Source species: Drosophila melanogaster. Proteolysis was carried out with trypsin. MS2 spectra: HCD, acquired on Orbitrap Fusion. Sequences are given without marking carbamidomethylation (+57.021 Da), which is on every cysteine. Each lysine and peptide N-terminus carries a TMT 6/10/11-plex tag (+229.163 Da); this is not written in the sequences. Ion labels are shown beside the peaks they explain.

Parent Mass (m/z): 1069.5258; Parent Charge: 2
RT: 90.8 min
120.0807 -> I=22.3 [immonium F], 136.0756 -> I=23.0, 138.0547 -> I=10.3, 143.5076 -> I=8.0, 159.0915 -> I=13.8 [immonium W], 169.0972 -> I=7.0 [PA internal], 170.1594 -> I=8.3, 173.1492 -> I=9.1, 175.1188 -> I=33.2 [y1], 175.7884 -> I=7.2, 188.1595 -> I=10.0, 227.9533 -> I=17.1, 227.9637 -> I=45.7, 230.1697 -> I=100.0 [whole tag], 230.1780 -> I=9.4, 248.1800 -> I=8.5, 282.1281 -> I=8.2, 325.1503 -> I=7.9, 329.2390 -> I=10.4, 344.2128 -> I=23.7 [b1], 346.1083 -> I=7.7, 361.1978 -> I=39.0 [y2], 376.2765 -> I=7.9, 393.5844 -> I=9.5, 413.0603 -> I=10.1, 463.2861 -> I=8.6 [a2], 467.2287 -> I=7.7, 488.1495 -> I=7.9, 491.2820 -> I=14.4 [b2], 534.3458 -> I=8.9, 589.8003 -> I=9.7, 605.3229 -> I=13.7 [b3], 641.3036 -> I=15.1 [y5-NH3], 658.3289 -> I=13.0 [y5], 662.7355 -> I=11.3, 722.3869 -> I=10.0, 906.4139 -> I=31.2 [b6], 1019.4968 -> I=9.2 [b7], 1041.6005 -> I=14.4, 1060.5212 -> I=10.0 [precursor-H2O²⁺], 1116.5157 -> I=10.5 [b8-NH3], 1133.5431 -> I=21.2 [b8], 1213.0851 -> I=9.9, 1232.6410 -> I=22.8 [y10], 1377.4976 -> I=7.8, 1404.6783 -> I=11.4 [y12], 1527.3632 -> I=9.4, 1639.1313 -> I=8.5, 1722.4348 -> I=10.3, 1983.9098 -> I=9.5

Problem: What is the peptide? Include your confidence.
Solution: NFNEGDLNIFSPAEWR [0.99]

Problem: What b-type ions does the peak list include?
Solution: b1, b2, b3, b6, b7 and b8.

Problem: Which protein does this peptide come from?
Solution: Calsyntenin-1 (Cals, Q9V498), residues 412 to 427.

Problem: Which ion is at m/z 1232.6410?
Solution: The annotation at m/z 1232.6410 is y10, which stands for the last 10 residues (LNIFSPAEWR), charge 1+.

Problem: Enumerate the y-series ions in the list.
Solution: y1, y2, y5, y10 and y12.